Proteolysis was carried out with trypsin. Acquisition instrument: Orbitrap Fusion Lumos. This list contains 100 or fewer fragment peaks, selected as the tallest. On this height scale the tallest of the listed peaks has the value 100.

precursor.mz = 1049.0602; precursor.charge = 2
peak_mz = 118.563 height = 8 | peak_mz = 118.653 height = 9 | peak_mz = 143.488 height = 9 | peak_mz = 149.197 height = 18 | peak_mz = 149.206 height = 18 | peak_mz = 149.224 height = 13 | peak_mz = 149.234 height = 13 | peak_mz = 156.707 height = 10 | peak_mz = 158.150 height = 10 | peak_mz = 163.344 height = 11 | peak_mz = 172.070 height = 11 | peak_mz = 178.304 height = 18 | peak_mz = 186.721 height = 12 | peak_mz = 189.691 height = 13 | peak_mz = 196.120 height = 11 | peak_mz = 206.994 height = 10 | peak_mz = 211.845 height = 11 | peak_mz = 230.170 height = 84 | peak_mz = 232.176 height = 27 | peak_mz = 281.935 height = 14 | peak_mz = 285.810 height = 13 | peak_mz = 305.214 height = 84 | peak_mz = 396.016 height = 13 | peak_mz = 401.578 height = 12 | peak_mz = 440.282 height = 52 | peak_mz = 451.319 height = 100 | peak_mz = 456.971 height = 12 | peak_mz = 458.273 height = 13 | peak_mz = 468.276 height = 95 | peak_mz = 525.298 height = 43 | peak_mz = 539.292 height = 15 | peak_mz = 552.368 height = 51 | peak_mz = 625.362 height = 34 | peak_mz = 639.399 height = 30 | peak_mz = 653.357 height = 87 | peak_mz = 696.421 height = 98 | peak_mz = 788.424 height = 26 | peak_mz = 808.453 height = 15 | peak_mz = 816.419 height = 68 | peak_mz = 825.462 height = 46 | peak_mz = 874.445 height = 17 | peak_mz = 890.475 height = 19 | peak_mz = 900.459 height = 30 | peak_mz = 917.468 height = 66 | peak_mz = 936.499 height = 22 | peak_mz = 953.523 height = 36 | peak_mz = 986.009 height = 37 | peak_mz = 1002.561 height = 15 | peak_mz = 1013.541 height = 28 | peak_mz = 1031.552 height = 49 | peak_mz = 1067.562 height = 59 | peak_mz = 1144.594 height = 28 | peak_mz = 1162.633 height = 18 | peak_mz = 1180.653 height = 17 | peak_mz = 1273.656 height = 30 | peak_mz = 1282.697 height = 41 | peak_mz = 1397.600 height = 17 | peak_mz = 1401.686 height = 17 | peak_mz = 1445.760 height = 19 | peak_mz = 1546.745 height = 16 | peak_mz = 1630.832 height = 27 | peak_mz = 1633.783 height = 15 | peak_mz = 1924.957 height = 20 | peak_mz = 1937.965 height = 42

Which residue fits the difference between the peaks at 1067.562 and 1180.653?
The spacing of 113.091 matches leucine or isoleucine (L/I), whose residue mass is 113.084.

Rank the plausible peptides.
[+304.2071]-YGQYTINQEGSTK[+304.2071]
Est. probability: 0.99

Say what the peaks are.
  451.32 y1
  552.37 y2
  639.40 y3
  696.42 y4
  825.46 y5
  953.52 y6
  1067.56 y7
  1180.65 y8
  468.28 b1
  525.30 b2
  653.36 b3
  816.42 b4
  917.47 b5
  1144.59 b7
  1401.69 b9
  936.50 y6-NH3
  1162.63 y8-H2O
  440.28 a1
  625.36 a3
  788.42 a4
  305.21 cleaved tag